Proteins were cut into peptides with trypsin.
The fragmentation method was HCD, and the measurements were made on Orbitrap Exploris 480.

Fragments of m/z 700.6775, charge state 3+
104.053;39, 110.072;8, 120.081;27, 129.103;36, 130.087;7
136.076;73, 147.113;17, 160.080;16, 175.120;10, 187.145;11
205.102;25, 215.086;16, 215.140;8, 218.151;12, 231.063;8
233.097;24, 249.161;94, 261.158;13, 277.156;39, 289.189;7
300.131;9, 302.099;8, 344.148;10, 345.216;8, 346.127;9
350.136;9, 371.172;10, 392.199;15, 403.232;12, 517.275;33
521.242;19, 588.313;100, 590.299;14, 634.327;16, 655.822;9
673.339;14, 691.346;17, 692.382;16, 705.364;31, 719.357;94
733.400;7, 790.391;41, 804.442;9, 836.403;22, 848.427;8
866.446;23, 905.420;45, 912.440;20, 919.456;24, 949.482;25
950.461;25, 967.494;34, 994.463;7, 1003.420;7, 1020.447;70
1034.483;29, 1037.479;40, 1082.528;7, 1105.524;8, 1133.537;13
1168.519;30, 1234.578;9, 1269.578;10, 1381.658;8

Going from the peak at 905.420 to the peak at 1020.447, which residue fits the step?
A gap of 115.027 fits aspartate (D), residue mass 115.027.

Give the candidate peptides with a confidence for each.
LYADKGAFTLDDAMANNAAK
Posterior probability: 99%

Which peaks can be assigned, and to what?
imm(M): 104.053
imm(F): 120.081
y1-18: 129.103
y1-17: 130.087
imm(Y): 136.076
y1: 147.113
int(TL-28): 187.145
int(TL): 215.140
y2: 218.151
int(DD): 231.063
a2: 249.161
b2: 277.156
y3: 289.189
int(ANN): 300.131
int(DDA): 302.099
int(LDD): 344.148
int(YAD): 350.136
int(ANNA): 371.172
y4: 403.232
y5: 517.275
y6: 588.313
b12^2: 655.822
b13^2: 691.346
y7: 719.357
y8: 790.391
b8-18: 848.427
b8: 866.446
y9: 905.420
y18^2: 912.440
b9-18: 949.482
b9-17: 950.461
b9: 967.494
y10-17: 1003.420
y10: 1020.447
y11: 1133.537
y12: 1234.578
Likely co-fragmented peptide: MTMSNMAIEMGGK, charge 2, m/z 700.81; its peaks: b2 233.097, y3 261.158, y4 392.199, y5 521.242, y6 634.327, y7 705.364, y8 836.403, y10 1037.479, y11 1168.519, y12 1269.578